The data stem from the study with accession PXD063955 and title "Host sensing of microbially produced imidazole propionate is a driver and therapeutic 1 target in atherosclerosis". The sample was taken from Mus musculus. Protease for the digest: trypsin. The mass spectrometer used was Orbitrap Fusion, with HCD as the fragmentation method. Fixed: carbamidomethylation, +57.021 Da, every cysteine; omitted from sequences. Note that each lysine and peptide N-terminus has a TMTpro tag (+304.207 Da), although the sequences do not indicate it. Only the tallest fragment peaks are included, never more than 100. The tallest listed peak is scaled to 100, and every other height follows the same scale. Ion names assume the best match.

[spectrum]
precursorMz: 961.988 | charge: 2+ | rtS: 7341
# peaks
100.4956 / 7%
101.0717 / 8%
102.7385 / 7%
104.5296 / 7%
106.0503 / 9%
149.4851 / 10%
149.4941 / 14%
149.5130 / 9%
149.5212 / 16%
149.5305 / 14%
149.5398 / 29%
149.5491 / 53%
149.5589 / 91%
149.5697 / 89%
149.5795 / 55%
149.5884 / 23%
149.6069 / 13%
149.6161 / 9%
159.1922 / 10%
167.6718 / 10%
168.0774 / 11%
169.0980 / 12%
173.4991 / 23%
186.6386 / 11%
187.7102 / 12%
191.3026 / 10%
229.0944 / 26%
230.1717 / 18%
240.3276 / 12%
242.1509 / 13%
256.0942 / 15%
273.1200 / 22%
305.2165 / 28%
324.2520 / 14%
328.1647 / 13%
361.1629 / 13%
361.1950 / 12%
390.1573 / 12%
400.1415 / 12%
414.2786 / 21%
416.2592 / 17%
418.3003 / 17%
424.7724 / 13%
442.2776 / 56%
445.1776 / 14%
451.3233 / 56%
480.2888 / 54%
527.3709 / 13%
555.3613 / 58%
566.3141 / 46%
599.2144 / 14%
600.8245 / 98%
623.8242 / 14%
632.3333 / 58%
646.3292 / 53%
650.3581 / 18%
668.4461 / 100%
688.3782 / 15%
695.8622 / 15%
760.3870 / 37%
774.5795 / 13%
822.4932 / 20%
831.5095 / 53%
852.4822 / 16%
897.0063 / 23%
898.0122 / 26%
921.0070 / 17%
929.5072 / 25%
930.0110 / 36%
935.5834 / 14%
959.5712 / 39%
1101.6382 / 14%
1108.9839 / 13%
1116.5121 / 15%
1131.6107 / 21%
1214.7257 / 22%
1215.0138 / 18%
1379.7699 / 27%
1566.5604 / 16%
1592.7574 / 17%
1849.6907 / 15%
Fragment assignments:
106.0503 y1 +S
632.3333 y6
442.2776 b1 +H
555.3613 b2 +I
668.4461 b3 +L
831.5095 b4 +Y
959.5712 b5 +Q
1131.6107 b7 +GD
566.3141 b7^2+
646.3292 b8^2+ +C
695.8622 b9^2+ +V
760.3870 b10^2+ +E
273.1200 y3-18
414.2786 a1
527.3709 a2
101.0717 immonium Q
305.2165 cleaved tag
Ranking:
  HILYQGDCVELQGS - 99%
Molecular formula: C77[13C]7H132N20[15N]2O27S; Cleavages seen: 10 of 13; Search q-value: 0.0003; From protein: 7-methylguanosine phosphate-specific 5'-nucleotidase (Nt5c3b, Q3UFY7); Species: Mus musculus; Precursor neutral mass: 1921.961 Da